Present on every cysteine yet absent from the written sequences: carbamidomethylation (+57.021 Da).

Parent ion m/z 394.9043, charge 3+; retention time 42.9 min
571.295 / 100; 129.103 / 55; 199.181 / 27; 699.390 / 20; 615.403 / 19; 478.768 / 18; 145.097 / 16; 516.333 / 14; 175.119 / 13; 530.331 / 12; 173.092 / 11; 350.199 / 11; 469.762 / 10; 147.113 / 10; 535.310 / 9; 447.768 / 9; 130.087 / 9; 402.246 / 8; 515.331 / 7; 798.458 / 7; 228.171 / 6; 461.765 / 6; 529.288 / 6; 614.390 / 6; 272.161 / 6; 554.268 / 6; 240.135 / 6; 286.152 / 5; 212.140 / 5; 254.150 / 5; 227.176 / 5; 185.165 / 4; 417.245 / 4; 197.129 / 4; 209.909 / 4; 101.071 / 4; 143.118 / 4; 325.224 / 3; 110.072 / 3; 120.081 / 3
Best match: ILGTVKPNANR
How sure: 0.99
Modified residues: none
Calculated mass: 1181.6881 Da
Precursor mass error: +2.5 ppm
Matched intensity: 52%
Bond coverage: 6 of 10
Residues the ladder does not order: G3-T4, P7-N10
Explained peaks: 571.295 -> y5 | 199.181 -> a2 | 699.390 -> y6 | 478.768 -> y9^2+ | 175.119 -> y1 | 350.199 -> y6^2+ | 469.762 -> y9-18^2+ | 535.310 -> y10^2+ | 798.458 -> y7 | 228.171 -> internal VK | 272.161 -> internal LGT | 554.268 -> y5-17 | 286.152 -> y5^2+ | 254.150 -> internal LGT-18 | 227.176 -> b2 | 325.224 -> internal VKP

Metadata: The sample was obtained from Homo sapiens. Sample details: material: stimulated saliva; extract: LysC and trypsin digest; method: nano-LC C18 reversed phase, Q Exactive HF, top12 DDA HCD. Fragmentation type: HCD.